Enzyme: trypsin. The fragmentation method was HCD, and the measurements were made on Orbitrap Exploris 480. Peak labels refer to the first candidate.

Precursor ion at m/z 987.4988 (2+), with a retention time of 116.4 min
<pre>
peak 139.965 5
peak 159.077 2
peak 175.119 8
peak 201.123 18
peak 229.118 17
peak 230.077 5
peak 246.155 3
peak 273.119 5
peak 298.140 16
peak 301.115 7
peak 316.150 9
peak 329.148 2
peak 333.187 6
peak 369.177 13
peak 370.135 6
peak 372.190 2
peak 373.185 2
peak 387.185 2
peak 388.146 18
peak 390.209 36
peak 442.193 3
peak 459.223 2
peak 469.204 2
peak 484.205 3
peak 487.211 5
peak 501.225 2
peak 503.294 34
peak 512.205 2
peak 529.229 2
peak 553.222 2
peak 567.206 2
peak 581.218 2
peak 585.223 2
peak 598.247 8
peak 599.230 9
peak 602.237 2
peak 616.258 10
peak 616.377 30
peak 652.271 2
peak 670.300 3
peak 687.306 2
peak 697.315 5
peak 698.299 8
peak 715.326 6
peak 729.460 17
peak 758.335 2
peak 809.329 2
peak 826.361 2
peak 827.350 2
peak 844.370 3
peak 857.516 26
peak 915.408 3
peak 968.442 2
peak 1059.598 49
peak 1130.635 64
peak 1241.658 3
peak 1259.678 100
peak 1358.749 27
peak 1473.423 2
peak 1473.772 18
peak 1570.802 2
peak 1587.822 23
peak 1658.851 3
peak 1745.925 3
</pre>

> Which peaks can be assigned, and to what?
175.12 = y1 +R, 246.16 = y2 +A, 333.19 = y3 +S, 390.21 = y4 +G, 503.29 = y5 +L, 616.38 = y6 +I, 729.46 = y7 +I, 857.52 = y8 +Q, 1059.60 = y10 +AM, 1130.64 = y11 +A, 1259.68 = y12 +E, 1358.75 = y13 +V, 1473.77 = y14 +D, 1587.82 = y15 +N, 1658.85 = y16 +A, 229.12 = b2 +DL, 316.15 = b3 +S, 387.19 = b4 +A, 501.23 = b5 +N, 616.26 = b6 +D, 715.33 = b7 +V, 844.37 = b8 +E, 915.41 = b9 +A, 373.19 = y4-NH3, 1241.66 = y12-H2O, 298.14 = b3-H2O, 369.18 = b4-H2O, 484.21 = b5-NH3, 598.25 = b6-H2O, 599.23 = b6-NH3, 697.32 = b7-H2O, 698.30 = b7-NH3, 826.36 = b8-H2O, 201.12 = a2, 159.08 = int(SA), 230.08 = int(ND), 273.12 = int(SAN), 301.12 = int(AND), 329.15 = int(NDV), 388.15 = int(SAND)

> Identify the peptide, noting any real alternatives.
  DLSANDVEAAMQIILGSAR, probability 0.99

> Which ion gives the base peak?
m/z 1259.678: y12, the last 12 residues (EAAMQIILGSAR), charge 1+.

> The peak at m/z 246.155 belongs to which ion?
The m/z 246.155 peak is y2, meaning the last 2 residues (AR), charge 1+.